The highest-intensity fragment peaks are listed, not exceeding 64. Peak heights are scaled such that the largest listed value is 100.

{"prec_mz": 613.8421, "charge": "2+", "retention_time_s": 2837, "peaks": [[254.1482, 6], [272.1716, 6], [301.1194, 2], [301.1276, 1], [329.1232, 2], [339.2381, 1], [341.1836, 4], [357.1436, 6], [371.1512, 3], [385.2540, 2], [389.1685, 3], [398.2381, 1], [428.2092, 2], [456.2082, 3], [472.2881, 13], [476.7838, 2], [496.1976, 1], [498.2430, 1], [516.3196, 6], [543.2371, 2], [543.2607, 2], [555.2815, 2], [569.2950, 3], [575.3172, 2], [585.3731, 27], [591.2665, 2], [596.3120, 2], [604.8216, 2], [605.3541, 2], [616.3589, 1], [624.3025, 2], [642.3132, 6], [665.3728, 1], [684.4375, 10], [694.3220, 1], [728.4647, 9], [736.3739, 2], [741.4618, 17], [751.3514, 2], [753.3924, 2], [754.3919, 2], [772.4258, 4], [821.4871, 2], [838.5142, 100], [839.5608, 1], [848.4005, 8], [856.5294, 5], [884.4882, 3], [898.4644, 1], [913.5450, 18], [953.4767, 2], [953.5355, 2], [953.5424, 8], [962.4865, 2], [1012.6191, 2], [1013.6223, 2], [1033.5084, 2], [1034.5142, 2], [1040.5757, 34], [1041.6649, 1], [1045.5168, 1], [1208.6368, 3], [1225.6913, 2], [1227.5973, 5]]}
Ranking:
- SVSDPGVISIPR (0.99)
Modifications: none; Molecular formula: C53H91N15O18; Calculated mass: 1225.6667 Da; Explained intensity: 65%; Bonds covered: 9 of 11; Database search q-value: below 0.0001; Observed mass: 1225.670 Da; Order taken from the database: S1-V2, P11-R12
Fragment matches: 254.1482 internal PGV, 272.1716 y2, 357.1436 internal SDPG, 371.1512 b4-18, 385.2540 y3, 389.1685 b4, 472.2881 y4, 543.2371 b6, 585.3731 y5, 624.3025 b7-18, 642.3132 b7, 684.4375 y6, 741.4618 y7, 821.4871 y8-17, 838.5142 y8, 953.5424 y9, 1040.5757 y10

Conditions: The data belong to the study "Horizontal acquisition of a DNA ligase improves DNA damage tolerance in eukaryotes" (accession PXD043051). Sample organism: Adineta vaga. The sample: material: whole animal soluble protein extract. Digested with trypsin. The instrument used was timsTOF Pro.